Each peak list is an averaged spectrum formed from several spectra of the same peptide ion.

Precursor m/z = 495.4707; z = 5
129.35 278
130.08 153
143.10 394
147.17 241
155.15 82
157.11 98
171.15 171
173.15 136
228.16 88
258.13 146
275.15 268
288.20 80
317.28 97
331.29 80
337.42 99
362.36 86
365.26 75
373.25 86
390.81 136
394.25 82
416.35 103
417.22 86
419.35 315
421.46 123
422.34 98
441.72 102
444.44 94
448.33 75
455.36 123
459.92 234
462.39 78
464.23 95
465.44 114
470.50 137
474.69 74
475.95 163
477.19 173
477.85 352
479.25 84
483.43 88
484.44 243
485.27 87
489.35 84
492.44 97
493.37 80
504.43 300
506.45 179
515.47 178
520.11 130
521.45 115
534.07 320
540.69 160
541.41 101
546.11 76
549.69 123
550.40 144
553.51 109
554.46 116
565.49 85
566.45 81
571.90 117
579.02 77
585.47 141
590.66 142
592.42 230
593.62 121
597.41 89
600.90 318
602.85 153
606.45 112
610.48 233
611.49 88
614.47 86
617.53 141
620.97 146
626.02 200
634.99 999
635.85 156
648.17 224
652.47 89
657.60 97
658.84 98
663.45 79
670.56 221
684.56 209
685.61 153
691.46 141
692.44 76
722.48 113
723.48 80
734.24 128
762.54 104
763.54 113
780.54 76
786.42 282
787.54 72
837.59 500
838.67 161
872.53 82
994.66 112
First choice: HHGM[+15.9949]LGHPGASLGVVGLGGLGHVAVK, probability 0.99
Modified residues: oxidation on M4
Monoisotopic mass: 2472.3172 Da
Share of listed intensity explained: 29%
Cleavages seen: 13 of 25
Order taken from the database: G3-M4, L5-H7, P8-L12, V15-L17, G19-L20, A24-V25
Fragment ions: 634.99 b13^2, 837.59 y9, 419.35 y9^2, 786.42 b7, 275.15 b2, 147.17 y1, 610.48 y6, 592.42 b5 or y6-18, 684.56 b14^2, 838.67 y9 iso1, 763.54 y8-17, 606.45 b12^2, 553.51 y5, 762.54 b16^2 or y8-18, 416.35 y4, 317.28 y3, 611.49 y6 iso1, 479.25 b4, 780.54 y8, 787.54 b7 iso1

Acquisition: In terms of species, the sample is from Zea mays. The peptide ions were fragmented by HCD. Fragment masses are of low resolution, good to about 0.5 m/z.